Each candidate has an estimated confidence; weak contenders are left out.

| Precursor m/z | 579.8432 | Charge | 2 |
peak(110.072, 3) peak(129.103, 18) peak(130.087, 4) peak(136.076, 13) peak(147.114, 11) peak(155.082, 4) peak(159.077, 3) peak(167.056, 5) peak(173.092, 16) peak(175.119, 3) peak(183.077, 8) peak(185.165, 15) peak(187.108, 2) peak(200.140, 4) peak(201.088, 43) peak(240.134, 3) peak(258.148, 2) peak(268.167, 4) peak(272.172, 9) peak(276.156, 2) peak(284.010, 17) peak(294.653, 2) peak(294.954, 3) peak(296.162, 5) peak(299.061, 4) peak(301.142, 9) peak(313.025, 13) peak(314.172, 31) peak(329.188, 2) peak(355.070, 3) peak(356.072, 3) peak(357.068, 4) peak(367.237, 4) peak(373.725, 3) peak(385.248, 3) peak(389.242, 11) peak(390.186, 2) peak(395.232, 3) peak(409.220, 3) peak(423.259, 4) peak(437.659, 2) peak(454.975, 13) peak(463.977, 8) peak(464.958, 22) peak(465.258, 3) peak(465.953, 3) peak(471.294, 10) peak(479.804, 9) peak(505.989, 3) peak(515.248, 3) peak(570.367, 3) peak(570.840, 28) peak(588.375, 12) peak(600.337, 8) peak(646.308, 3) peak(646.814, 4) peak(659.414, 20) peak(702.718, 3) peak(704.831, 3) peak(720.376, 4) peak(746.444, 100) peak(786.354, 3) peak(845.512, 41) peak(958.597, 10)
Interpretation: EALVSAAKLEK
Confidence: 99%
PTMs: none; Monoisotopic mass: 1157.6656 Da; Error: +5.4 ppm; Matched intensity: 64%; Backbone bonds with an ion: 8 of 10; Taxon: Homo sapiens; Residues whose order the peaks leave open: E1-A2, A7-K8
Peak annotations:
peak(110.072, 3)(?) peak(129.103, 18)(y1-18) peak(130.087, 4)(y1-17) peak(136.076, 13)(?) peak(147.114, 11)(y1) peak(155.082, 4)(?) peak(159.077, 3)(int SA) peak(167.056, 5)(?) peak(173.092, 16)(a2) peak(175.119, 3)(?) peak(183.077, 8)(b2-18) peak(185.165, 15)(?) peak(187.108, 2)(int VS) peak(200.140, 4)(int AK) peak(201.088, 43)(b2) peak(240.134, 3)(?) peak(258.148, 2)(y2-18) peak(268.167, 4)(?) peak(272.172, 9)(?) peak(276.156, 2)(y2) peak(284.010, 17)(?) peak(294.653, 2)(?) peak(294.954, 3)(?) peak(296.162, 5)(b3-18) peak(299.061, 4)(?) peak(301.142, 9)(?) peak(313.025, 13)(?) peak(314.172, 31)(b3) peak(329.188, 2)(?) peak(355.070, 3)(?) peak(356.072, 3)(?) peak(357.068, 4)(?) peak(367.237, 4)(?) peak(373.725, 3)(y7^2) peak(385.248, 3)(?) peak(389.242, 11)(y3) peak(390.186, 2)(?) peak(395.232, 3)(b4-18) peak(409.220, 3)(?) peak(423.259, 4)(y8^2) peak(437.659, 2)(?) peak(454.975, 13)(?) peak(463.977, 8)(?) peak(464.958, 22)(?) peak(465.258, 3)(?) peak(465.953, 3)(?) peak(471.294, 10)(?) peak(479.804, 9)(y9^2) peak(505.989, 3)(?) peak(515.248, 3)(?) peak(570.367, 3)(y5-18) peak(570.840, 28)(p-18^2) peak(588.375, 12)(y5) peak(600.337, 8)(?) peak(646.308, 3)(?) peak(646.814, 4)(?) peak(659.414, 20)(y6) peak(702.718, 3)(?) peak(704.831, 3)(?) peak(720.376, 4)(?) peak(746.444, 100)(y7) peak(786.354, 3)(?) peak(845.512, 41)(y8) peak(958.597, 10)(y9)

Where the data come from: The material is from Homo sapiens. Digestion: trypsin. The fragments were produced by HCD.